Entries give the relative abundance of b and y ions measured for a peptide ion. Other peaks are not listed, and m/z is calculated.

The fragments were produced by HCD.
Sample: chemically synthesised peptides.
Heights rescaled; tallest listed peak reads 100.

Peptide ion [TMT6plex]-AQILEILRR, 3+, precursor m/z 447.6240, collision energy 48
<peaks>
175.119: 74.0 [y(1)],
222.656: 3.0 [y(3)++],
279.198: 9.0 [y(4)++],
301.207: 61.0 [b(1)],
331.220: 2.0 [y(2)],
343.719: 1.0 [y(5)++],
400.261: 2.0 [y(6)++],
429.266: 100.0 [b(2)],
444.304: 3.0 [y(3)],
542.350: 18.0 [b(3)],
557.388: 2.0 [y(4)],
655.434: 4.0 [b(4)],
686.431: 1.0 [y(5)],
784.477: 3.0 [b(5)],
799.515: 1.0 [y(6)]
</peaks>

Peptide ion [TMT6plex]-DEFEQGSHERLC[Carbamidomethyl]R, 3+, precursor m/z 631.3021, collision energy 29
<peaks>
175.119: 100.0 [y(1)],
302.671: 42.0 [y(4)++],
335.150: 12.0 [y(2)],
345.197: 55.0 [b(1)],
367.192: 9.0 [y(5)++],
435.722: 18.0 [y(6)++],
448.234: 30.0 [y(3)],
474.240: 72.0 [b(2)],
479.238: 10.0 [y(7)++],
507.749: 20.0 [y(8)++],
571.778: 83.0 [y(9)++],
580.265: 11.0 [b(8)++],
604.335: 11.0 [y(4)],
621.308: 76.0 [b(3)],
636.299: 12.0 [y(10)++],
644.786: 8.0 [b(9)++],
709.833: 54.0 [y(11)++],
722.836: 16.0 [b(10)++],
733.377: 7.0 [y(5)],
750.351: 100.0 [b(4)],
774.355: 78.0 [y(12)++],
779.378: 9.0 [b(11)++],
859.394: 74.0 [b(12)++],
878.409: 20.0 [b(5)],
935.431: 26.0 [b(6)],
1022.463: 31.0 [b(7)],
1288.564: 12.0 [b(9)]
</peaks>

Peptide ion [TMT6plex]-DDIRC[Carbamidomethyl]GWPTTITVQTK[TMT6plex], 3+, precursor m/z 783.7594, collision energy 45
<peaks>
345.197: 56.0 [b(1)],
365.208: 6.0 [b(4)++],
376.276: 60.0 [y(1)],
445.224: 3.0 [b(5)++],
460.224: 100.0 [b(2)],
473.734: 8.0 [b(6)++],
477.323: 37.0 [y(2)],
566.774: 8.0 [b(7)++],
573.308: 16.0 [b(3)],
605.382: 21.0 [y(3)],
615.300: 10.0 [b(8)++],
665.824: 10.0 [b(9)++],
704.450: 9.0 [y(4)],
716.348: 12.0 [b(10)++],
729.409: 3.0 [b(4)],
805.498: 10.0 [y(5)],
946.461: 4.0 [b(6)],
1132.541: 5.0 [b(7)]
</peaks>

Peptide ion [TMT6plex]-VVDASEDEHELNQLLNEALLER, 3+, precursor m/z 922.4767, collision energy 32
<peaks>
175.119: 11.0 [y(1)],
304.162: 5.0 [y(2)],
329.239: 7.0 [b(1)],
417.246: 8.0 [y(3)],
428.307: 5.0 [b(2)],
530.330: 6.0 [y(4)],
543.334: 19.0 [b(3)],
601.367: 12.0 [y(5)],
606.291: 55.0 [b(9)++],
614.371: 5.0 [b(4)],
670.812: 100.0 [b(10)++],
701.403: 5.0 [b(5)],
727.354: 36.0 [b(11)++],
730.409: 8.0 [y(6)],
784.375: 33.0 [b(12)++],
830.446: 6.0 [b(6)],
844.452: 25.0 [y(7)],
846.457: 9.0 [y(14)++],
848.405: 41.0 [b(13)++],
904.947: 22.0 [b(14)++],
910.979: 5.0 [y(15)++],
945.473: 38.0 [b(7)],
957.536: 36.0 [y(8)],
961.489: 9.0 [b(15)++],
968.492: 4.0 [y(16)++],
1018.510: 4.0 [b(16)++],
1070.620: 28.0 [y(9)],
1074.515: 49.0 [b(8)],
1076.529: 2.0 [y(18)++],
1083.032: 7.0 [b(17)++],
1112.048: 4.0 [y(19)++],
1118.550: 6.0 [b(18)++],
1175.092: 3.0 [b(19)++],
1198.679: 18.0 [y(10)],
1211.574: 5.0 [b(9)],
1219.096: 3.0 [y(21)++],
1312.722: 37.0 [y(11)],
1340.617: 3.0 [b(10)],
1425.806: 27.0 [y(12)],
1453.701: 1.0 [b(11)],
1554.849: 14.0 [y(13)]
</peaks>

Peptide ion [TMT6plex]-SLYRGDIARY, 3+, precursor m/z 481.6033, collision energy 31
<peaks>
182.081: 14.0 [y(1)],
317.202: 12.0 [b(1)],
338.182: 3.0 [y(2)],
375.229: 19.0 [b(4)++],
403.740: 2.0 [b(5)++],
409.219: 16.0 [y(3)],
430.286: 54.0 [b(2)],
461.253: 100.0 [b(6)++],
507.262: 4.0 [y(8)++],
517.795: 25.0 [b(7)++],
522.303: 48.0 [y(4)],
553.314: 34.0 [b(8)++],
563.804: 10.0 [y(9)++],
593.350: 23.0 [b(3)],
637.330: 8.0 [y(5)],
694.352: 45.0 [y(6)]
</peaks>

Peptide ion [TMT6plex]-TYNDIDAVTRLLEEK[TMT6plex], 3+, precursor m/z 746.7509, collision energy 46
<peaks>
253.163: 3.0 [y(2)++],
331.218: 38.0 [b(1)],
376.276: 43.0 [y(1)],
494.281: 17.0 [b(2)],
505.318: 28.0 [y(2)],
508.819: 2.0 [y(6)++],
559.343: 3.0 [y(7)++],
608.324: 20.0 [b(3)],
608.877: 2.0 [y(8)++],
634.361: 27.0 [y(3)],
644.395: 28.0 [y(9)++],
689.862: 3.0 [b(10)++],
701.909: 2.0 [y(10)++],
723.351: 100.0 [b(4)],
747.445: 29.0 [y(4)],
758.451: 9.0 [y(11)++],
836.435: 10.0 [b(5)],
860.529: 16.0 [y(5)],
867.467: 3.0 [b(13)++],
872.986: 2.0 [y(13)++],
951.462: 63.0 [b(6)],
954.517: 2.0 [y(14)++],
1022.499: 27.0 [b(7)],
1121.568: 7.0 [b(8)],
1222.615: 2.0 [b(9)],
1287.783: 4.0 [y(9)]
</peaks>

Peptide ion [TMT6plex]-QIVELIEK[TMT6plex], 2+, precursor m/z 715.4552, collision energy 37
<peaks>
358.229: 100.0 [b(1)],
376.276: 54.0 [y(1)],
471.313: 68.0 [b(2)],
505.318: 51.0 [y(2)],
570.381: 42.0 [b(3)],
618.402: 32.0 [y(3)],
699.424: 77.0 [b(4)],
731.486: 37.0 [y(4)],
812.508: 43.0 [b(5)],
860.529: 36.0 [y(5)],
925.592: 25.0 [b(6)],
959.597: 39.0 [y(6)],
1054.635: 14.0 [b(7)],
1072.682: 33.0 [y(7)]
</peaks>

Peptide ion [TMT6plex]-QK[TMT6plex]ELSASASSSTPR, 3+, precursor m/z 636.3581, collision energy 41
<peaks>
175.119: 28.0 [y(1)],
272.172: 36.0 [y(2)],
358.229: 31.0 [b(1)],
373.219: 7.0 [y(3)],
422.768: 100.0 [b(3)++],
460.251: 9.0 [y(4)],
479.310: 40.0 [b(4)++],
522.826: 54.0 [b(5)++],
547.283: 13.0 [y(5)],
558.345: 48.0 [b(6)++],
601.861: 65.0 [b(7)++],
634.315: 22.0 [y(6)],
637.379: 44.0 [b(8)++],
680.895: 41.0 [b(9)++],
705.353: 18.0 [y(7)],
724.411: 13.0 [b(10)++],
767.927: 8.0 [b(11)++],
775.423: 21.0 [y(13)++],
792.385: 29.0 [y(8)],
818.451: 3.0 [b(12)++],
844.529: 8.0 [b(3)],
863.422: 25.0 [y(9)],
866.978: 21.0 [b(13)++],
950.454: 45.0 [y(10)],
957.613: 4.0 [b(4)],
1044.645: 5.0 [b(5)],
1063.538: 25.0 [y(11)],
1115.682: 4.0 [b(6)],
1192.580: 13.0 [y(12)],
1202.714: 1.0 [b(7)]
</peaks>

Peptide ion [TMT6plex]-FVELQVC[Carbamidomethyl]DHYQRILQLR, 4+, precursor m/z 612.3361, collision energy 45
<peaks>
175.119: 44.0 [y(1)],
288.203: 5.0 [y(2)],
377.239: 52.0 [b(1)],
416.262: 4.0 [y(3)],
463.798: 2.0 [y(7)++],
476.307: 51.0 [b(2)],
529.346: 8.0 [y(4)],
545.330: 8.0 [y(8)++],
605.350: 100.0 [b(3)],
613.859: 29.0 [y(9)++],
642.430: 9.0 [y(5)],
671.373: 4.0 [y(10)++],
718.434: 19.0 [b(4)],
751.388: 7.0 [y(11)++],
800.922: 4.0 [y(12)++],
846.492: 8.0 [b(5)]
</peaks>

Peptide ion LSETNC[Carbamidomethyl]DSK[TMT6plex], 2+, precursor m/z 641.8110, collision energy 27
<peaks>
201.123: 20.0 [b(2)],
369.686: 18.0 [y(4)++],
376.276: 41.0 [y(1)],
426.708: 19.0 [y(5)++],
431.214: 19.0 [b(4)],
463.308: 73.0 [y(2)],
477.232: 31.0 [y(6)++],
541.753: 28.0 [y(7)++],
545.257: 23.0 [b(5)],
578.335: 100.0 [y(3)],
585.269: 29.0 [y(8)++],
738.365: 92.0 [y(4)],
852.408: 80.0 [y(5)],
953.456: 39.0 [y(6)]
</peaks>

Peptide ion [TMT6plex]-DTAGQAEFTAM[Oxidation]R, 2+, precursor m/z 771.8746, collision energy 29
<peaks>
175.119: 57.0 [y(1)],
322.154: 4.0 [y(2)],
345.197: 100.0 [b(1)],
446.245: 39.0 [b(2)],
517.282: 43.0 [b(3)],
574.303: 19.0 [b(4)],
641.308: 26.0 [y(5)],
702.362: 53.0 [b(5)],
770.350: 6.0 [y(6)],
773.399: 40.0 [b(6)],
841.387: 10.0 [y(7)],
902.442: 87.0 [b(7)],
1026.467: 11.0 [y(9)],
1049.510: 26.0 [b(8)],
1097.504: 13.0 [y(10)],
1150.558: 20.0 [b(9)],
1198.552: 15.0 [y(11)],
1221.595: 17.0 [b(10)],
1368.630: 8.0 [b(11)]
</peaks>